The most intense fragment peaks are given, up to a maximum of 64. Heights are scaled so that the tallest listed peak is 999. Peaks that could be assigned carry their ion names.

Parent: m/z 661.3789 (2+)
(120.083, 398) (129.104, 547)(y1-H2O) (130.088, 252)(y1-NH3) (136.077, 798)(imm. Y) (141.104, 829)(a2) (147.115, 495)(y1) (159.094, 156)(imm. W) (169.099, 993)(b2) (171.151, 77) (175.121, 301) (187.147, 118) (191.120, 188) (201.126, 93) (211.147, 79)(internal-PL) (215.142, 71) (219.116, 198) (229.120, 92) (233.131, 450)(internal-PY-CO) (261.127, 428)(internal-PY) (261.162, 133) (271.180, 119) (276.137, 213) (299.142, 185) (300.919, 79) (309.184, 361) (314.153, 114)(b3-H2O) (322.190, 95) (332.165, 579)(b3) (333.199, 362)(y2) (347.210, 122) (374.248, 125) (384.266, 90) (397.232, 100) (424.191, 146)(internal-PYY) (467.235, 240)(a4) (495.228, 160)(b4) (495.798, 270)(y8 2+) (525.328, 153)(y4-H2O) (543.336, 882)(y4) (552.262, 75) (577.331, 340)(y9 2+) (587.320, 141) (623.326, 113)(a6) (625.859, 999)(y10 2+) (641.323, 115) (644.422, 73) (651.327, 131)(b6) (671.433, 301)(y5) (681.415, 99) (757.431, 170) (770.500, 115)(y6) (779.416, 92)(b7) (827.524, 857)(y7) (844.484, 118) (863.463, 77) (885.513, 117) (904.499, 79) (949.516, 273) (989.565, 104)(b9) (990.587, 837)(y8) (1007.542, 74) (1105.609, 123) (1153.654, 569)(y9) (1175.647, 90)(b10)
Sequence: APYYGVKPLWK (near certain)
PTMs: none
Formula: C67H96N14O14
Calculated mass: 1320.7230 Da
Precursor mass error: +15.3 ppm
Matched intensity: 73%
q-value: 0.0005
Specificity: one end was not made by the enzyme
Residues the ladder does not order: P8-L9

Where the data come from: The sample: material: bacterial cells; medium: meat simulation medium; time: exponential growth phase. Protease used: trypsin. Fragment spectra were generated by HCD and measured on Q Exactive HF-X.